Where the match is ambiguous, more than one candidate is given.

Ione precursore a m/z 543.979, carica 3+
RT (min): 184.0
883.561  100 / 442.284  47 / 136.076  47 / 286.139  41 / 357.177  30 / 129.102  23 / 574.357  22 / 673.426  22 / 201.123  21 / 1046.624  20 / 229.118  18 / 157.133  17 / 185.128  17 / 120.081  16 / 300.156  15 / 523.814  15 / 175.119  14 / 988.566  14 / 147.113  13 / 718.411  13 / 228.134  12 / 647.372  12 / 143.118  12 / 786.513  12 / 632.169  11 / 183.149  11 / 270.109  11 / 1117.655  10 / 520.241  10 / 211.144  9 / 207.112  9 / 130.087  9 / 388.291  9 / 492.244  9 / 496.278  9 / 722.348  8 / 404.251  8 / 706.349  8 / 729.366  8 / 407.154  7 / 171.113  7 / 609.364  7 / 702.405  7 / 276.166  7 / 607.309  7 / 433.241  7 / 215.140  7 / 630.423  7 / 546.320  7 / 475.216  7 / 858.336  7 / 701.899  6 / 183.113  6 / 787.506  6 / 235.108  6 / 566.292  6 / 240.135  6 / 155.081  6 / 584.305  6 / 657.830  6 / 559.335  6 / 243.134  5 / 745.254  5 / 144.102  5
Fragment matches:
129.102  y1-H2O
130.087  y1-NH3
136.076  imm Y
143.118  int(GI-CO)
147.113  y1
157.133  int(IA-CO)
171.113  int(GI)
183.149  int(PL-CO)
185.128  int(IA)
201.123  int(DI-CO)
207.112  int(AY-CO)
211.144  int(PL)
228.134  b3
229.118  int(DI)
235.108  int(AY)
286.139  int(IGD)
300.156  int(DIA)
357.177  int(GDIA)
388.291  y3
442.284  y8 2+
496.278  int(PLVAD)
523.814  y9 2+
559.335  y10 2+
566.292  b7-H2O
574.357  y5
584.305  b7
609.364  int(PLVADL)
673.426  y6
701.899  y13 2+
702.405  y13 2+ isotope
786.513  y7
787.506  y7 isotope
883.561  y8
1046.624  y9
1117.655  y10
Top candidate: GGIGDIAYPLVADLKK (low, 50%); or GGLGDLAYPLVADLKK (low, 50%)
Measured neutral mass: 1628.915 Da

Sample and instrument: The digest was prepared with trypsin. Mass spectrometer Q Exactive, fragmentation HCD.